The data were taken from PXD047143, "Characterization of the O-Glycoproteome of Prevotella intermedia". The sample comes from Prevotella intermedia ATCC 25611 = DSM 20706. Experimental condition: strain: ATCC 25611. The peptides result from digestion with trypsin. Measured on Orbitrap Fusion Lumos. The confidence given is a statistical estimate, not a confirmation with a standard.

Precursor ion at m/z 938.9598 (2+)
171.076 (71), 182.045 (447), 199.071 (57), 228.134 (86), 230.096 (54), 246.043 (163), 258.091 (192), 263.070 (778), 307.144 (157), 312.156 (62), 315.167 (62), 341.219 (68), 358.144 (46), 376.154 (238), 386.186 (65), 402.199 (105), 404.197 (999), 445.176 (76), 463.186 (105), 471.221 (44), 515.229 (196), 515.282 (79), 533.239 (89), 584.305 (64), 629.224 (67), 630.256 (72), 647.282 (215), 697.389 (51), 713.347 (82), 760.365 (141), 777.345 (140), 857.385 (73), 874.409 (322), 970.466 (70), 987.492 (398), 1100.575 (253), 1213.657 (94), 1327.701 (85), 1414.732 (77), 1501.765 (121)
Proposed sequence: DM(ox)LSSNLILNLNEPC(cam)K [very strong]
Modifications: oxidation on M2 and carbamidomethylation on C15 | Molecular formula: C78H133N21O28S2 | Theoretical neutral mass: 1875.9070 Da | Precursor error: -1.1 ppm | Matched intensity: 86% | Order not shown by the fragments: D1-M2, C15-K16
Fragment annotation: 199.07 = b2-CH4SO, 228.13 = int NL, 230.10 = int PC(cam)-CO, 258.09 = int PC(cam), 263.07 = b2, 307.14 = y2, 312.16 = b3-CH4SO, 315.17 = int SNL, 341.22 = int NLI, 358.14 = b3-H2O, 376.15 = b3, 386.19 = y3-H2O, 402.20 = int LSSN, 404.20 = y3, 445.18 = b4-H2O, 463.19 = b4, 471.22 = int NLNE, 515.23 = y4-H2O, 533.24 = y4, 630.26 = y5-NH3, 647.28 = y5, 713.35 = b7-CH4SO, 760.37 = y6, 777.35 = b7, 857.39 = y7-NH3, 874.41 = y7, 970.47 = y8-NH3, 987.49 = y8, 1100.58 = y9, 1213.66 = y10, 1327.70 = y11, 1414.73 = y12, 1501.77 = y13